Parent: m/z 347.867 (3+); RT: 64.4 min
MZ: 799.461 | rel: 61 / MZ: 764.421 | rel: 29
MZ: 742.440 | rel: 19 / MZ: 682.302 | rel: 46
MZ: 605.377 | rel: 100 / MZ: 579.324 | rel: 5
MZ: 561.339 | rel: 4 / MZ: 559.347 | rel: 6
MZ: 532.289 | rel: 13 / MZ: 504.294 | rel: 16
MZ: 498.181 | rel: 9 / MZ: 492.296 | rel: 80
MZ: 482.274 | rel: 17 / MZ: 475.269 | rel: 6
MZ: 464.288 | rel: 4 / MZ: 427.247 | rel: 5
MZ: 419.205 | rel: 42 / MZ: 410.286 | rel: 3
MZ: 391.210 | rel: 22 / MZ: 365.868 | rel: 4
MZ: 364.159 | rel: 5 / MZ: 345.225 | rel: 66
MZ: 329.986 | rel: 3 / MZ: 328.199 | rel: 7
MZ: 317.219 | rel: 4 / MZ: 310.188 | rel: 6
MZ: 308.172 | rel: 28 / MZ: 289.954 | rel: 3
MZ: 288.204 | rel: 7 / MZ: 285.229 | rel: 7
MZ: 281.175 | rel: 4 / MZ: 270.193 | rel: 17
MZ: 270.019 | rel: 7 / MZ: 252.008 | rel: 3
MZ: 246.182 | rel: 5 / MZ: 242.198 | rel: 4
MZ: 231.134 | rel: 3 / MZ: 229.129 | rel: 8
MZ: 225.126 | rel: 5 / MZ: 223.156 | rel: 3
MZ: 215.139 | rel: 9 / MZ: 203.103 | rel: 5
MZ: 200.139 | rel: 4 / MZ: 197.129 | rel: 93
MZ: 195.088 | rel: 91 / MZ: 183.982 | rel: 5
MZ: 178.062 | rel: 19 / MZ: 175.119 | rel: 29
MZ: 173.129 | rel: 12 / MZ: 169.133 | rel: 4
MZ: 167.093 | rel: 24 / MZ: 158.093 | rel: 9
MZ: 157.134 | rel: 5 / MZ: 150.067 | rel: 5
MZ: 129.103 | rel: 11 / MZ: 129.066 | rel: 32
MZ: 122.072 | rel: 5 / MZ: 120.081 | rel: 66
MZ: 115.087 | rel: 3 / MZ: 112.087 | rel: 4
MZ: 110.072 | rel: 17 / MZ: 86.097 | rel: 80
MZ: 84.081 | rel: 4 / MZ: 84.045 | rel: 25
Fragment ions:
* 84.05 = E-H2O immonium
* 86.10 = L/I immonium
* 110.07 = H immonium
* 112.09 = R-NH3 immonium
* 120.08 = F immonium
* 158.09 = y1-NH3+
* 167.09 = internal-GH-CO
* 175.12 = y1+
* 195.09 = internal-GH
* 215.14 = a2+
* 225.13 = b2-H2O+
* 270.19 = y2-H2O+
* 288.20 = y2+
* 308.17 = internal-IGH
* 328.20 = y3-NH3+
* 345.23 = y3+
* 419.21 = b4-H2O+
* 475.27 = y4-NH3+
* 492.30 = y4+
* 532.29 = b5-H2O+
* 605.38 = y5+
* 742.44 = y6+
* 799.46 = y7+
Best match: EIGHIFGLR (confidence 99%)
Formula: C48H76N14O12 | Theoretical neutral mass: 1040.5767 Da | Share of listed intensity explained: 64% | Bond coverage: 7 of 8 | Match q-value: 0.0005 | Source protein: Archaemetzincin-2 (AMZ2, Q86W34) | Protein's organism: Homo sapiens | Stretches of unproven order: E1-I2

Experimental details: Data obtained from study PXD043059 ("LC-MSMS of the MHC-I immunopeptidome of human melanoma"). Sample origin: Homo sapiens. The sample: extract: MHC class I immunoprecipitated peptides. The peptides were analyzed without enzymatic digestion. Acquisition was done on orbitrap.